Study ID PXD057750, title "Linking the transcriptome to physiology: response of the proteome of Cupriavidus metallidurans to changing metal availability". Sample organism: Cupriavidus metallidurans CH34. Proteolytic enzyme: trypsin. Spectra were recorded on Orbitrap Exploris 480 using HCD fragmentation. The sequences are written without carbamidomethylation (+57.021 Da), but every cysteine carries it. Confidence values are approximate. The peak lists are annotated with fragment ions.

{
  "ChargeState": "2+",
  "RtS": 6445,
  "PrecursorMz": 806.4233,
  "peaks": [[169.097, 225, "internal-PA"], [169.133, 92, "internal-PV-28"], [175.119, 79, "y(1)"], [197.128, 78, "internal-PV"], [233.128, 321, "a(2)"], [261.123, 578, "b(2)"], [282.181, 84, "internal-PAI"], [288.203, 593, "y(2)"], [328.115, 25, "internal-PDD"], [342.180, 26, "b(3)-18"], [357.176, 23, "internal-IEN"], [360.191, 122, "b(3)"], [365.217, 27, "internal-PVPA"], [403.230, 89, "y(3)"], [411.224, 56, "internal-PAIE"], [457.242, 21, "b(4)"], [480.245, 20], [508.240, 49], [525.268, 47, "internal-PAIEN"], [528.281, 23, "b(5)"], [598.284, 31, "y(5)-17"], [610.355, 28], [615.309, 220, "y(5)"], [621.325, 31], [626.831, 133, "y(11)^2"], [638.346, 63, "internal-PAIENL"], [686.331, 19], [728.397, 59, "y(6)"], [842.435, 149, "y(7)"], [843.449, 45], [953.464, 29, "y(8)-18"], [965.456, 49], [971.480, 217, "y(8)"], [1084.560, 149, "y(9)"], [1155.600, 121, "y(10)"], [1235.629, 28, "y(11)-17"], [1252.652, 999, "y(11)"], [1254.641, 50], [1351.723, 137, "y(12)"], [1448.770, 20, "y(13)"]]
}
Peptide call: YPVPAIENLPDDIR (99%)
PTMs: none | Molecular formula: C73H114N18O23 | Theoretical neutral mass: 1610.8304 Da | Precursor mass error: +1.0 ppm | Explained intensity: 94% | Bond coverage: 12 of 13 | Protein: Alkylhydroperoxidase AhpD core:Uncharacterized peroxidase-related protein (Rmet_0758, Q1LQD2) | Location: 8-21 | Precursor neutral mass: 1610.832 Da | Order not shown by the fragments: P10-D11